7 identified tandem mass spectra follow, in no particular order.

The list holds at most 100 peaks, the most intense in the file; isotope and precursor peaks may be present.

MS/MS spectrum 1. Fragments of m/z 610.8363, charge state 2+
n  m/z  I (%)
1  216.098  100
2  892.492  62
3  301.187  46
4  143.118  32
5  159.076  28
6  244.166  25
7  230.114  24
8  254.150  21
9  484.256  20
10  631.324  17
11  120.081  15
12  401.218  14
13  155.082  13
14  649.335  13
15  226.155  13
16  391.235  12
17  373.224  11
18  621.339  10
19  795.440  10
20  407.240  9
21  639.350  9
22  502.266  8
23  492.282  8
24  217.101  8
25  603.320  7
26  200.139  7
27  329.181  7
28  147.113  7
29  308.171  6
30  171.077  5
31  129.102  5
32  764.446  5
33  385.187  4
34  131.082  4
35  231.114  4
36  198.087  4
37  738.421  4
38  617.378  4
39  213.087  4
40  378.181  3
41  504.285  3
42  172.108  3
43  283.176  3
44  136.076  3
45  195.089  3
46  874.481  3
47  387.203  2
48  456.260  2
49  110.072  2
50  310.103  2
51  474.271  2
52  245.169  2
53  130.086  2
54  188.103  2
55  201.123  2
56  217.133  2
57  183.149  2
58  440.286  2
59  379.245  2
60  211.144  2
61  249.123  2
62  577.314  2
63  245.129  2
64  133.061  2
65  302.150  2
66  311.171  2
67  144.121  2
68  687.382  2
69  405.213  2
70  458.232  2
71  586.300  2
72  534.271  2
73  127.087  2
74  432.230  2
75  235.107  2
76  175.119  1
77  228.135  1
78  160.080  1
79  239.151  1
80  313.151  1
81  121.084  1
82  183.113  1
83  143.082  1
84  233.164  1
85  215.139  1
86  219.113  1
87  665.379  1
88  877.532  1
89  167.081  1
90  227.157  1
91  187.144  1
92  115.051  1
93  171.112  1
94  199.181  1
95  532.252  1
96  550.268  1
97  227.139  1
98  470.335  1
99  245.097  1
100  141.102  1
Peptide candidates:
1. TGGIPGVFTFPK (prob. 0.99)
Modifications: none
Monoisotopic mass: 1219.6601 Da
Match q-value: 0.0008
Observed mass: 1219.658 Da
Fragment annotation: 115.051 int. GG; 120.081 F immonium; 121.084 F immonium M+1; 127.087 int. PG-CO; 129.102 y1-H2O; 130.086 y1-NH3; 131.082 a2; 143.118 int. GI-CO; 144.121 int. GI-CO M+1; 147.113 y1; 155.082 int. PG; 159.076 b2; 160.080 b2 M+1; 171.112 int. GI; 183.149 int. IP-CO; 188.103 a3; 198.087 b3-H2O; 211.144 int. IP; 216.098 b3; 217.101 b3 M+1; 217.133 int. FP-CO; 226.155 y2-H2O; 227.139 y2-NH3; 227.157 y2-H2O M+1; 228.135 int. GGI; 231.114 int. FT-H2O; 244.166 y2; 245.129 int. FP; 245.169 y2 M+1; 249.123 int. FT; 254.150 int. PGV; 301.187 a4; 311.171 b4-H2O; 329.181 b4; 373.224 y3-H2O; 391.235 y3; 401.218 int. PGVF; 405.213 int. GVFT; 474.271 y4-H2O; 492.282 y4; 502.266 int. PGVFT; 621.339 y5-H2O; 639.350 y5; 649.335 int. PGVFTF; 738.421 y6; 795.440 y7; 874.481 y8-H2O; 892.492 y8

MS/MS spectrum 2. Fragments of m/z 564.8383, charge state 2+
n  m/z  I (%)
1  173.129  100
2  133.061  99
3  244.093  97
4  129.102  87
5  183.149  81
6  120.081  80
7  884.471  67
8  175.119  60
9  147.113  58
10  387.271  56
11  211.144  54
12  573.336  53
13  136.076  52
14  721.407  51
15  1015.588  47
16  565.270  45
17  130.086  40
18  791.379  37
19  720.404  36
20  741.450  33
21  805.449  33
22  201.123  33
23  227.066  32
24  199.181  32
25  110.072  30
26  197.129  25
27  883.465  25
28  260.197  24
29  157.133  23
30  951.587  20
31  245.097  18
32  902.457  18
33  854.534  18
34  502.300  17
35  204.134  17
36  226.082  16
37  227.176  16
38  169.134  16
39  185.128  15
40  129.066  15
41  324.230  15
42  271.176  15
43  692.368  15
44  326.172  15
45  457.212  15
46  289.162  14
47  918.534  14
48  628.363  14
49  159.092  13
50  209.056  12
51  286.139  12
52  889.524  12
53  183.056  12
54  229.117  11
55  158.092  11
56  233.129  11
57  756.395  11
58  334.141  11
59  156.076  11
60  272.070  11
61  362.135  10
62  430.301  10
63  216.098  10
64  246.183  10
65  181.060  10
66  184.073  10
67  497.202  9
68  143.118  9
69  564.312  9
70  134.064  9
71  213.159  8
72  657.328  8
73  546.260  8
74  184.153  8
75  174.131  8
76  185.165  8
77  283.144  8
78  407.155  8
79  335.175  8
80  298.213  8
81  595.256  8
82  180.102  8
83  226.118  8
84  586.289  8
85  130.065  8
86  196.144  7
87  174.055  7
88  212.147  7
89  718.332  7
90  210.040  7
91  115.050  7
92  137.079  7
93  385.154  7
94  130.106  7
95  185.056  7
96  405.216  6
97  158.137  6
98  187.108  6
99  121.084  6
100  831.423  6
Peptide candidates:
1. LPLLM(+15.99)DAVLK (prob. 0.99)
Modifications: oxidation on M5
Monoisotopic mass: 1127.6624 Da
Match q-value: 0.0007
Observed mass: 1127.662 Da
Fragment annotation: 129.102 y1-H2O; 130.086 y1-NH3; 130.106 y1-H2O M+1; 147.113 y1; 183.149 a2; 184.153 a2 M+1; 211.144 b2; 212.147 b2 M+1; 260.197 y2; 324.230 b3; 430.301 y4; 628.363 y6-CH4SO; 692.368 y6; 741.450 y7-CH4SO; 805.449 y7; 854.534 y8-CH4SO; 918.534 y8; 951.587 y9-CH4SO; 1015.588 y9

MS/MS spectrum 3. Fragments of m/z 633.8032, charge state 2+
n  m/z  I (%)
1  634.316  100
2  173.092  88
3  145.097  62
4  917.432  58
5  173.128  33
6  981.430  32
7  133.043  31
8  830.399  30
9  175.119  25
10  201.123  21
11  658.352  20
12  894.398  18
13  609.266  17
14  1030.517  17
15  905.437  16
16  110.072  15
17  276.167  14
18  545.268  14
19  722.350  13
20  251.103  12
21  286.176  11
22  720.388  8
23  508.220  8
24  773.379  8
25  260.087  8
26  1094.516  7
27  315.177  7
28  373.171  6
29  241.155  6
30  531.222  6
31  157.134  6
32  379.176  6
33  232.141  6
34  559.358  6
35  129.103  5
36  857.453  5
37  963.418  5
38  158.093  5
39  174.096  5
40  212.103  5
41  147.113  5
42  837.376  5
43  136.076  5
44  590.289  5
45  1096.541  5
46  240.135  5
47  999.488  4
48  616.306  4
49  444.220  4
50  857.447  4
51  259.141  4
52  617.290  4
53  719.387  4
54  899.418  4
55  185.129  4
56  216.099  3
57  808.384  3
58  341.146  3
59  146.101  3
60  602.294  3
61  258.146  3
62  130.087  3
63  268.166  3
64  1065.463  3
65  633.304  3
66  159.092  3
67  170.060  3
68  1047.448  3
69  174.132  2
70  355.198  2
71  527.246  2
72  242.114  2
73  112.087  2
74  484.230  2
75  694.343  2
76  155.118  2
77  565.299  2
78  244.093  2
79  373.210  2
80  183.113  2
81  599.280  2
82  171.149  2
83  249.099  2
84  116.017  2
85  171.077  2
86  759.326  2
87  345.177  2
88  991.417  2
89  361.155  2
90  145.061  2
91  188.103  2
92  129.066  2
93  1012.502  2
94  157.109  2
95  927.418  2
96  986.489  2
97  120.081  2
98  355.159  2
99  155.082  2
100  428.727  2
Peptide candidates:
1. TALSGDLTEM(+15.99)GR (prob. 0.99)
Modifications: oxidation on M10
Monoisotopic mass: 1265.5922 Da
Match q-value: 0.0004
Observed mass: 1265.592 Da
Fragment annotation: 112.087 R-NH3 immonium; 145.061 int. SG; 145.097 a2; 146.101 a2 M+1; 155.082 b2-H2O; 157.109 y1-H2O; 157.134 int. AL-CO; 158.093 y1-NH3; 173.092 b2; 173.128 int. LS-CO; 174.096 b2 M+1; 174.132 int. LS-CO M+1; 175.119 y1; 183.113 int. LS-H2O; 185.129 int. AL; 201.123 int. LS; 232.141 y2; 240.135 int. LSG-H2O; 258.146 int. LSG; 260.087 int. SGD; 268.166 b3-H2O; 286.176 b3; 315.177 y3-CH4SO; 355.198 b4-H2O; 373.171 int. LSGD; 373.210 b4; 379.176 y3; 444.220 y4-CH4SO; 508.220 y4; 527.246 b6-H2O; 545.268 y5-CH4SO; 609.266 y5; 658.352 y6-CH4SO; 722.350 y6; 773.379 y7-CH4SO; 830.399 y8-CH4SO; 837.376 y7; 894.398 y8; 917.432 y9-CH4SO; 963.418 y9-H2O; 981.430 y9; 1030.517 y10-CH4SO; 1094.516 y10

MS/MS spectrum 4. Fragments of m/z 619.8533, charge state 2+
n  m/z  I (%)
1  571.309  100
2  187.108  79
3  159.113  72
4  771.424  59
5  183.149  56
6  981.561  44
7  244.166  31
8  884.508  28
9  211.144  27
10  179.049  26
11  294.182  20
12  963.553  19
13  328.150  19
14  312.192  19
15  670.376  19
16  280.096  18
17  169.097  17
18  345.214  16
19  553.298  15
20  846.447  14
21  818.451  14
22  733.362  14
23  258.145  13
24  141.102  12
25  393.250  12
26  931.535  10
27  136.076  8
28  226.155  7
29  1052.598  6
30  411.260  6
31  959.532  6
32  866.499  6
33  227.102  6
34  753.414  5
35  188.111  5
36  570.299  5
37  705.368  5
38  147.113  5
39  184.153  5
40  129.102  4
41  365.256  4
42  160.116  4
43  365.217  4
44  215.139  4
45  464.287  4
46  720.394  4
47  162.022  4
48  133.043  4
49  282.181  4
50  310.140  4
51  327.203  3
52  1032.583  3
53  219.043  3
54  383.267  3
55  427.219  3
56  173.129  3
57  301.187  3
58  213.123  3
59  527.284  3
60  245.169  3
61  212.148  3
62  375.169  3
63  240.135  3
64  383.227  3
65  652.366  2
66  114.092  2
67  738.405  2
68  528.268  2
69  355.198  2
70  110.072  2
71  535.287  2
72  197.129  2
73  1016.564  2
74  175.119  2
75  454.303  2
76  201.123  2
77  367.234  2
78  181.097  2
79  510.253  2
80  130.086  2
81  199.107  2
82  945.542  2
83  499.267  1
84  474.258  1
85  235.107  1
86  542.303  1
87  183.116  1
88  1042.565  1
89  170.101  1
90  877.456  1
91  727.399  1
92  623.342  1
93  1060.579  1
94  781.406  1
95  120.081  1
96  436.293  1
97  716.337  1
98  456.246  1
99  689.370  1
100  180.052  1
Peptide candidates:
1. SVAPLTVPETPK (prob. 0.99)
Modifications: none
Monoisotopic mass: 1237.6918 Da
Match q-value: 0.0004
Observed mass: 1237.692 Da
Fragment annotation: 129.102 y1-H2O; 130.086 y1-NH3; 147.113 y1; 159.113 a2; 160.116 a2 M+1; 169.097 b2-H2O; 170.101 b2-H2O M+1; 173.129 int. TV-CO; 181.097 int. TP-H2O; 183.149 int. PL-CO; 184.153 int. PL-CO M+1; 187.108 b2; 188.111 b2 M+1; 197.129 int. VP; 199.107 int. TP; 201.123 int. TV; 211.144 int. PL; 212.148 int. PL M+1; 215.139 int. LT; 226.155 y2-H2O; 227.102 int. PE; 240.135 b3-H2O; 244.166 y2; 245.169 y2 M+1; 258.145 b3; 282.181 int. APL; 294.182 int. PLT-H2O; 310.140 int. PET-H2O; 312.192 int. PLT; 327.203 y3-H2O; 328.150 int. PET; 345.214 y3; 355.198 b4; 383.227 int. APLT; 411.260 int. PLTV; 427.219 int. TVPE; 456.246 y4-H2O; 474.258 y4; 553.298 y5-H2O; 571.309 y5; 652.366 y6-H2O; 670.376 y6; 753.414 y7-H2O; 771.424 y7; 866.499 y8-H2O; 884.508 y8; 963.553 y9-H2O; 981.561 y9; 1052.598 y10

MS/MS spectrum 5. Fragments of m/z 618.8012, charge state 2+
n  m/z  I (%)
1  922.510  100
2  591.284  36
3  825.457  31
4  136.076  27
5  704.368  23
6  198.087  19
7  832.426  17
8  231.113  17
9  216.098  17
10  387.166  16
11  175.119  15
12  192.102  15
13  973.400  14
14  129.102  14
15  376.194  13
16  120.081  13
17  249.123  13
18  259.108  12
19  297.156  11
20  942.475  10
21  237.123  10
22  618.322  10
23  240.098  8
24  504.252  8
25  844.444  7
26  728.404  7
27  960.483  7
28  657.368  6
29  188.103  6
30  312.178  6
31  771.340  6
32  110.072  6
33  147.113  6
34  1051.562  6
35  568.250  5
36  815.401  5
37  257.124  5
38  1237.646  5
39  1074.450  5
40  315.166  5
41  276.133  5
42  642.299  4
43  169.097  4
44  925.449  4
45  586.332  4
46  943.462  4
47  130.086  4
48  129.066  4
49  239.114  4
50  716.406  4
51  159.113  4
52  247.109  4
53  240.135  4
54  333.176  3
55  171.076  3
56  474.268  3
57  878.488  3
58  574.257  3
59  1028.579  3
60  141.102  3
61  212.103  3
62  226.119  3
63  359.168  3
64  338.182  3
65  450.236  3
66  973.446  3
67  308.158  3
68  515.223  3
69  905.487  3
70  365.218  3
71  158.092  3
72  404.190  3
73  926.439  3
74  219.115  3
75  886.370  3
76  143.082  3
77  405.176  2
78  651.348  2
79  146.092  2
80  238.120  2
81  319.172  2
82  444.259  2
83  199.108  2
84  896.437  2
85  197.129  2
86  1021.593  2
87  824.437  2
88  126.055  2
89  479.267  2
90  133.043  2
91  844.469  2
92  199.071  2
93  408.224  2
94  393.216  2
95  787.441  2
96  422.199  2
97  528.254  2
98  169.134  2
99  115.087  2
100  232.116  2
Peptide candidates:
1. EFQQLSQGGSR (prob. 0.99)
Modifications: none
Monoisotopic mass: 1235.5895 Da
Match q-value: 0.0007
Observed mass: 1235.588 Da
Fragment annotation: 120.081 F immonium; 158.092 y1-NH3; 175.119 y1; 249.123 a2; 259.108 b2-H2O; 319.172 y3; 359.168 y4-NH3; 376.194 y4; 387.166 b3-H2O; 404.190 int. FQQ; 405.176 b3; 504.252 y5; 515.223 b4-H2O; 574.257 y6-NH3; 591.284 y6; 704.368 y7; 815.401 y8-NH3; 832.426 y8; 942.475 y9-H2O; 943.462 y9-NH3; 960.483 y9

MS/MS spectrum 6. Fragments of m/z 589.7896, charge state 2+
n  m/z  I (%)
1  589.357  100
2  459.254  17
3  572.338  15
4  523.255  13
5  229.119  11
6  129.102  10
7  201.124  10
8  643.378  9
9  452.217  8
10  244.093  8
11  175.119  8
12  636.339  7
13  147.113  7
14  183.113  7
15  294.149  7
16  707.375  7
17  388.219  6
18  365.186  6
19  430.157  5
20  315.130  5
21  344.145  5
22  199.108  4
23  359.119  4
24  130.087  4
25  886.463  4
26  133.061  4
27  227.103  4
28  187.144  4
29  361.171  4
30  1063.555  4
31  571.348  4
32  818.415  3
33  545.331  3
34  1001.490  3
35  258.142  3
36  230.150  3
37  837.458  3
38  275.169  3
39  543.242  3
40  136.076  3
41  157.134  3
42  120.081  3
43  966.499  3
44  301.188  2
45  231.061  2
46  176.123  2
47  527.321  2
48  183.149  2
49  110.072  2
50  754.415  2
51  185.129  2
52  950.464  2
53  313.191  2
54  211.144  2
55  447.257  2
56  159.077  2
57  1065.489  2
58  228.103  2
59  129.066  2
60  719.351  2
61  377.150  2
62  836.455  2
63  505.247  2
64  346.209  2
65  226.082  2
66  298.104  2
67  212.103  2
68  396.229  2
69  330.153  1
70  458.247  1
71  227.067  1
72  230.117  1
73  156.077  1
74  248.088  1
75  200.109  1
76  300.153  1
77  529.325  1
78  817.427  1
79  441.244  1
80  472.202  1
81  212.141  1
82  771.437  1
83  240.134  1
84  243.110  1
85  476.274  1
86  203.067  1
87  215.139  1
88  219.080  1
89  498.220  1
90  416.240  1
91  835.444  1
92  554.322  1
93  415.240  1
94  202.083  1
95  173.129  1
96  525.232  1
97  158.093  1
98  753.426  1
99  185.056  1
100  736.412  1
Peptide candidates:
1. LDDQAIASAM(+15.99)K (prob. 0.99)
Modifications: oxidation on M10
Monoisotopic mass: 1177.5649 Da
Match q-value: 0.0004
Observed mass: 1177.565 Da
Fragment annotation: 129.102 y1-H2O; 130.087 y1-NH3; 147.113 y1; 201.124 a2; 229.119 b2; 230.150 y2-CH4SO; 294.149 y2; 301.188 y3-CH4SO; 315.130 int. DQA; 344.145 b3; 359.119 int. DDQ; 365.186 y3; 377.150 int. ASAM(+15.99); 388.219 y4-CH4SO; 430.157 int. DDQA; 452.217 y4; 459.254 y5-CH4SO; 472.202 b4; 505.247 y5-H2O; 523.255 y5; 525.232 b5-H2O; 543.242 b5; 572.338 y6-CH4SO; 636.339 y6; 643.378 y7-CH4SO; 707.375 y7; 771.437 y8-CH4SO; 817.427 y8-H2O; 818.415 y8-NH3; 886.463 y9-CH4SO; 950.464 y9; 1001.490 y10-CH4SO; 1065.489 y10

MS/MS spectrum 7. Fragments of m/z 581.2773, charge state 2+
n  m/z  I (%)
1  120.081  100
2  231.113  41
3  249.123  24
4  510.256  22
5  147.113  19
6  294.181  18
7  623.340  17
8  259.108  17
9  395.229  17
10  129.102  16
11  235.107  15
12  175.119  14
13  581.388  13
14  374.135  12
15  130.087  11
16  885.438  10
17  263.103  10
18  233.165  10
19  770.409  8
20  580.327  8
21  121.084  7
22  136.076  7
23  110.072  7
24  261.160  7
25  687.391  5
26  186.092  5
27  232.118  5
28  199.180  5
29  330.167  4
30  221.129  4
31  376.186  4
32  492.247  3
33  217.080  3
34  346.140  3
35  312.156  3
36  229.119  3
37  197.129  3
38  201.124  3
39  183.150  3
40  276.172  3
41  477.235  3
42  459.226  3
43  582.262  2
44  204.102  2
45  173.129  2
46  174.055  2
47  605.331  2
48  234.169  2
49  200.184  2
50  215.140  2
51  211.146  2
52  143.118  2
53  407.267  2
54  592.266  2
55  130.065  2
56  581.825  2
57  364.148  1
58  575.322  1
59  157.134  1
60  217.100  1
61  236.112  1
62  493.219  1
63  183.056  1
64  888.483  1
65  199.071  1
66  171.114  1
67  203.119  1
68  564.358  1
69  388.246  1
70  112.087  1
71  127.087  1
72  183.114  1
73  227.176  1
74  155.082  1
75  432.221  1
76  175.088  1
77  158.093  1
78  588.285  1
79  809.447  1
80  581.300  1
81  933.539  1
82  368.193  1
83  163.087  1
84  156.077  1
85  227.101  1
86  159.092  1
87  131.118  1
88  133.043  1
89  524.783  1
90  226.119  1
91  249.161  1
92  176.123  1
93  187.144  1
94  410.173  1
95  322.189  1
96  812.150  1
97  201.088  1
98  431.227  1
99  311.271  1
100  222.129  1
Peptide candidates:
1. EFDFIDTFK (prob. 0.99)
Modifications: none
Monoisotopic mass: 1160.5390 Da
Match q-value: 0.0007
Observed mass: 1160.540 Da
Fragment annotation: 120.081 F immonium; 121.084 F immonium M+1; 129.102 y1-H2O; 130.087 y1-NH3; 147.113 y1; 199.071 int. DT-H2O; 201.124 int. ID-CO; 217.080 int. DT; 229.119 int. ID; 233.165 int. FI-CO; 234.169 int. FI-CO M+1; 235.107 int. FD-CO; 236.112 int. FD-CO M+1; 249.123 a2; 259.108 b2-H2O; 261.160 int. FI; 263.103 int. FD; 276.172 y2-H2O; 294.181 y2; 312.156 int. IDT-H2O; 330.167 int. IDT; 364.148 a3; 374.135 b3-H2O; 376.186 int. DFI; 395.229 y3; 410.173 int. FDF; 477.235 int. FIDT; 492.247 y4-H2O; 510.256 y4; 605.331 y5-H2O; 623.340 y5; 770.409 y6; 885.438 y7

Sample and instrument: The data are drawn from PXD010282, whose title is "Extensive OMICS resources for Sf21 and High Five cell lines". Species listed for the study: Spodoptera frugiperda and Trichoplusia ni. Cleaved with trypsin. Processing: isotope clusters collapsed and converted to charge 1; other peaks left as measured.